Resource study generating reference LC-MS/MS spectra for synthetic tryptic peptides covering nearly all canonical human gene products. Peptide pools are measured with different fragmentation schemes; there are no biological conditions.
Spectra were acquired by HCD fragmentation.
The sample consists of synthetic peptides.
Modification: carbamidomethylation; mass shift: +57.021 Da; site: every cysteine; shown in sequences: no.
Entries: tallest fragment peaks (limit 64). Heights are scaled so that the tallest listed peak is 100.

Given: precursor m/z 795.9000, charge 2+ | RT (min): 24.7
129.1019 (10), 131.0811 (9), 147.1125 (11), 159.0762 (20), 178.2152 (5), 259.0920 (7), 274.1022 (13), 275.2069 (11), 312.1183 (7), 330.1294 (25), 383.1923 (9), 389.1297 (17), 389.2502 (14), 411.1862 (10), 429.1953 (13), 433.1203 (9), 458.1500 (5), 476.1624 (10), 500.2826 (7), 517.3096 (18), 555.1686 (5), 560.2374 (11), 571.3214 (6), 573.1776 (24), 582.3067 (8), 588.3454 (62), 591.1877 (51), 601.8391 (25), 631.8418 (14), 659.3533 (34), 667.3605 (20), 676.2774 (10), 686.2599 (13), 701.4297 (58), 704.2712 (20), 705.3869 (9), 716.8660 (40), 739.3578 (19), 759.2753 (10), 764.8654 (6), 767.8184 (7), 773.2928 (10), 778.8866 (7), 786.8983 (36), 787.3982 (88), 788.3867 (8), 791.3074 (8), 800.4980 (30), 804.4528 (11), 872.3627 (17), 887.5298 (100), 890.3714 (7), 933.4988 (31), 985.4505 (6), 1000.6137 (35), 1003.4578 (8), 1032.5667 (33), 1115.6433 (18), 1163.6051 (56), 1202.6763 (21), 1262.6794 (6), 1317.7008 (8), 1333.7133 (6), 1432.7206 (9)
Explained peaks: 887.5298 -> y8, 588.3454 -> y5, 701.4297 -> y6, 591.1877 -> b6, 716.8660 -> y13++, 786.8983 -> parent-H2O++, 1000.6137 -> y9, 659.3533 -> y12++, 800.4980 -> y7, 601.8391 -> y11++, 573.1776 -> b6-H2O, 1202.6763 -> y11, 704.2712 -> b7, 159.0762 -> b2, 1115.6433 -> y10, 517.3096 -> y4, 872.3627 -> b9-H2O, 389.1297 -> b4, 389.2502 -> y3, 274.1022 -> b3, 686.2599 -> b7-H2O, 147.1125 -> y1, 275.2069 -> y2, 676.2774 -> a7, 476.1624 -> b5, 129.1019 -> y1-H2O, 773.2928 -> b8-H2O, 433.1203 -> internal DDSD, 1432.7206 -> y13, 131.0811 -> a2, 1003.4578 -> b10, 1317.7008 -> y12, 791.3074 -> b8, 890.3714 -> b9, 500.2826 -> y4-NH3, 571.3214 -> y5-NH3, 985.4505 -> b10-H2O, 458.1500 -> b5-H2O
Proposed peptides:
#1 SADDSDISVIAQNKK (99%)
PTMs: none
Calculated mass: 1589.7897 Da
Precursor mass error: -2.7 ppm
Bonds covered: 13 of 14
Measured neutral mass: 1589.785 Da
Order not fixed by the main ion series: S1-A2